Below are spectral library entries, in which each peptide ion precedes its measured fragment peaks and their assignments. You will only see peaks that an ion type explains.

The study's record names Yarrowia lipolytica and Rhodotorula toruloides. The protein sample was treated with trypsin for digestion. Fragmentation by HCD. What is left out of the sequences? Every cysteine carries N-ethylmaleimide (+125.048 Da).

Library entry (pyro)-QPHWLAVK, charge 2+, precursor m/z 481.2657
110.071 [37] = imm(H)
129.102 [40] = y1-H2O
130.086 [39] = y1-NH3
147.112 [73] = y1
159.092 [31] = imm(W)
181.097 [8] = a2
191.082 [13] = b2-H2O
209.092 [11] = b2
246.181 [23] = y2
317.219 [20] = y3
346.152 [36] = b3
377.225 [49] = y6(2+)
430.304 [23] = y4
472.261 [8] = parent-H2O(2+)
504.237 [22] = a4
532.232 [40] = b4
616.382 [41] = y5
617.318 [9] = a5
645.317 [53] = b5
716.354 [100] = b6
753.438 [18] = y6
815.420 [24] = b7
How sure: 0.99

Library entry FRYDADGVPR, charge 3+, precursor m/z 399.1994
120.080 [30] = imm(F)
136.075 [24] = imm(Y)
136.589 [6] = y2(2+)
175.118 [40] = y1
255.144 [17] = y2-NH3
272.171 [100] = y2
279.097 [8] = internal-YD
287.150 [20] = b2-NH3
291.637 [10] = b4(2+)
304.177 [8] = b2
327.155 [6] = b5(2+)
371.240 [14] = y3
428.261 [56] = y4
435.201 [9] = internal-RYD
543.288 [42] = y5
582.267 [87] = b4
614.323 [8] = y6
625.309 [7] = a5
653.302 [27] = b5
768.330 [7] = b6
797.357 [9] = a7
807.342 [7] = b7-H2O
825.352 [31] = b7
How sure: 0.99

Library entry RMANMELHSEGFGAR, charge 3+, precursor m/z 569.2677
110.071 [50] = imm(H)
175.118 [16] = y1
421.699 [19] = y8-H2O(2+)
430.705 [47] = y8(2+)
473.229 [9] = b4
478.240 [15] = y9-H2O(2+)
487.249 [14] = y9(2+)
492.234 [20] = b8(2+)
507.269 [26] = y5
535.748 [16] = b9(2+)
563.265 [100] = parent-H2O(3+)
563.591 [13] = parent-NH3(3+)
591.265 [7] = b10-H2O(2+)
600.272 [9] = b10(2+)
636.310 [22] = y6
705.328 [16] = y7-H2O
723.343 [92] = y7
730.828 [11] = b13(2+)
733.313 [72] = b6
818.399 [18] = a7
846.398 [69] = b7
860.404 [29] = y8
How sure: 0.99

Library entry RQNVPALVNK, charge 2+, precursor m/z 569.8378
129.101 [42] = y1-H2O
130.085 [16] = y1-NH3
147.112 [26] = y1
243.145 [5] = y2-H2O
244.129 [23] = y2-NH3
261.155 [78] = y2
298.169 [10] = b5(2+)
333.687 [8] = b6(2+)
360.225 [21] = y3
390.228 [16] = b7(2+)
470.282 [9] = a4
473.309 [6] = y4
498.279 [33] = b4
561.325 [25] = parent-NH3(2+)
641.397 [13] = y6
666.370 [58] = b6
751.461 [22] = a7
762.428 [6] = b7-NH3
779.455 [99] = b7
850.529 [52] = a8
878.525 [100] = b8
964.566 [7] = a9
992.568 [43] = b9
How sure: 0.99